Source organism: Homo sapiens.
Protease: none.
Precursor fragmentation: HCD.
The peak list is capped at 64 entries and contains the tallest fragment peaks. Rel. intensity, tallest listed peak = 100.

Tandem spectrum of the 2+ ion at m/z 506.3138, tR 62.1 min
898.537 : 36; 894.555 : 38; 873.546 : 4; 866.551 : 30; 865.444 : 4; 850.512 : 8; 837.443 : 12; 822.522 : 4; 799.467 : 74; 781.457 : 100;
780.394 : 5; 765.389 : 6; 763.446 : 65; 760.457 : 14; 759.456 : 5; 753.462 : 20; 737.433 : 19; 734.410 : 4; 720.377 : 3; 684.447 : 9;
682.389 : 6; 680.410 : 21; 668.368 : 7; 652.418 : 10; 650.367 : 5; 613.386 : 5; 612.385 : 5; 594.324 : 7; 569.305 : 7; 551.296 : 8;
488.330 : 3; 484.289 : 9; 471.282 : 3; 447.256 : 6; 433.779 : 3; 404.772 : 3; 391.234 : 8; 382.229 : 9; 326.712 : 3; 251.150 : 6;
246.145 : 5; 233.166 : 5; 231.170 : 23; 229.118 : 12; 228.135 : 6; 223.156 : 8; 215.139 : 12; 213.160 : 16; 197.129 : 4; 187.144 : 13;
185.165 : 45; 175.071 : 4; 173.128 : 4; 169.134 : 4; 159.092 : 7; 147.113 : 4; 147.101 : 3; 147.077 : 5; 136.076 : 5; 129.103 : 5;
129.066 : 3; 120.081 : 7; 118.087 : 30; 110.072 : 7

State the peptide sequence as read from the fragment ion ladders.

Precursor: m/z 506.3138; charge: 2+; neutral mass: 1010.613 Da.

y-ion ladder, read starting at the C-terminus, from H2O plus a proton (19.018):
y1 118.087: +99.069 = V
y2 231.170: +113.083 = L/I
y? 684.447: +453.277 = a gap of unknown composition
y? 799.467: +115.020 = D
y? 898.537: +99.070 = V
Taking the last y ion from MH+ leaves 113.08 = L/I

Beginning at a proton (1.007), read the b ions from the N-terminus:
b2 213.160: +212.153 = a gap that could be L/I + V
b4 484.289: +271.129 = a gap that could be D + R
b6 680.410: +196.121 = a gap that could be P + V
b7 781.457: +101.047 = T
Taking water and the last b ion from MH+ leaves 212.15 = a gap that could be L/I + V

Given the precursor mass, the b ion at 484.289 and the y ion at 684.447 break bonds that are 156.11 apart: R

These steps get as far as LVDR<196.121>TLV, leaving the gaps open. Read L as L or I.

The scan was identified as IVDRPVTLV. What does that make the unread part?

196.121: PV, 196.121 by calculation
Whole peptide: calculated 1010.612 Da, measured 1010.613.

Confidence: 0.99
Fragment matches: 118.087 y1, 169.134 internal-PV-CO, 185.165 a2, 187.144 internal-TL-CO, 197.129 internal-PV, 213.160 b2, 215.139 internal-TL, 231.170 y2, 382.229 b7-H2O++, 391.234 b7++, 484.289 b4, 652.418 a6, 680.410 b6, 684.447 y6, 753.462 a7, 763.446 b7-H2O, 781.457 b7, 799.467 y7, 898.537 y8